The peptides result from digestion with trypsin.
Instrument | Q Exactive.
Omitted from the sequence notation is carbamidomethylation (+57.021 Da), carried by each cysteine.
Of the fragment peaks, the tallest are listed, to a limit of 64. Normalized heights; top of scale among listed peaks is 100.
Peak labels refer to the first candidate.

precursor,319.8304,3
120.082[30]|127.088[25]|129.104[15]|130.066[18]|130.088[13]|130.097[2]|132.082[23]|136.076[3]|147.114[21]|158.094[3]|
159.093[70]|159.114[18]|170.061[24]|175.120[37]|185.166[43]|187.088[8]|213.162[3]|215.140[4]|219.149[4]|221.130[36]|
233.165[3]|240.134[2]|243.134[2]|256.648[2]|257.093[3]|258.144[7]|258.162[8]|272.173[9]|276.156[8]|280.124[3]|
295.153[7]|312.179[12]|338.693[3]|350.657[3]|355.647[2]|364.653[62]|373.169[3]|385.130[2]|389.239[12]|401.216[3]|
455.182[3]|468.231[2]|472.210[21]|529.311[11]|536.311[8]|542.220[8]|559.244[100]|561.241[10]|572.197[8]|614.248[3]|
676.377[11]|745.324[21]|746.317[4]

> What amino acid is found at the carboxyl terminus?
Arginine [R].

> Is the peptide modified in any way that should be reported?
None.

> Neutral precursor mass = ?
M = (m/z − 1.00728) × 3 = 956.469 Da.

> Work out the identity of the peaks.
158.094 = y1-NH3+, 159.093 = Imm-W, 175.120 = y1+, 185.166 = a2+, 187.088 = y4+++, 213.162 = b2+, 280.124 = y4++, 295.153 = y2-NH3+, 312.179 = y2+, 364.653 = y5-NH3++, 373.169 = y5++, 385.130 = int SCH, 455.182 = y3-NH3+, 472.210 = y3+, 542.220 = y4-NH3+, 559.244 = y4+, 745.324 = y5+

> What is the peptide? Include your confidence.
LVWSCHR [99%]